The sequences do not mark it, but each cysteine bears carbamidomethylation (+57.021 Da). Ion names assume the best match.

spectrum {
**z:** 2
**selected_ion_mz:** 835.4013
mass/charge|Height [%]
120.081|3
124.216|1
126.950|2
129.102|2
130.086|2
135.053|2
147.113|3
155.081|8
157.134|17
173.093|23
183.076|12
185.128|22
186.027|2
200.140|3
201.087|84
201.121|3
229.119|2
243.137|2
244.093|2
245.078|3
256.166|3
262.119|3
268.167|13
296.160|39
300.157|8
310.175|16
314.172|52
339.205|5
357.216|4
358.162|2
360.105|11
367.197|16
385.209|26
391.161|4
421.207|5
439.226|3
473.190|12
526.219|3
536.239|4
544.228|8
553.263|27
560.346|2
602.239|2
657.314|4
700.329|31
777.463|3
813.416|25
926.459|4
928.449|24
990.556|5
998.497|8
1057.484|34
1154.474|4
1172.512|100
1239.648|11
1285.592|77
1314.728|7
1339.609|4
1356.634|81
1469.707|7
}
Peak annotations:
mz,ion
147.11,y1 +K
310.18,y2 +Y
553.26,y4 +NE
700.33,y5 +F
813.42,y6 +L
928.45,y7 +D
1057.48,y8 +E
1172.51,y9 +D
1285.59,y10 +L
1356.63,y11 +A
1469.71,y12 +I
201.09,b2 +EA
314.17,b3 +I
385.21,b4 +A
129.10,y1-H2O
130.09,y1-NH3
421.21,y3-H2O
536.24,y4-NH3
1339.61,y11-NH3
183.08,b2-H2O
296.16,b3-H2O
367.20,b4-H2O
173.09,a2
357.22,a4
157.13,AI-CO internal
185.13,AI internal
229.12,LD internal
244.09,NE internal
245.08,DE internal
256.17,AIA internal
262.12,FN internal
300.16,ALD internal
358.16,LDE internal
360.11,DED internal
391.16,FNE internal
473.19,LDED internal
120.08,F immonium
Suggested sequence: EAIALDEDLFNEYK
Probability: 99%
Modified residues: none
Error: -0.1 ppm
Explained intensity: 88%
Taxon: Trichoplusia ni
Neutral mass: 1668.788 Da
Order not fixed by the main ion series: E1-A2, N11-E12

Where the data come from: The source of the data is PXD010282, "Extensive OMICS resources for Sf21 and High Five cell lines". The study covers Spodoptera frugiperda and Trichoplusia ni. Conditions of this sample: strain: High Five; material: cells; extract: tryptic peptides, high pH reversed-phase prefractionated; method: MaxQuant Andromeda peak list, HCD FTMS. Protease used: trypsin. Charge deconvolution was applied to those fragments whose charge was readable.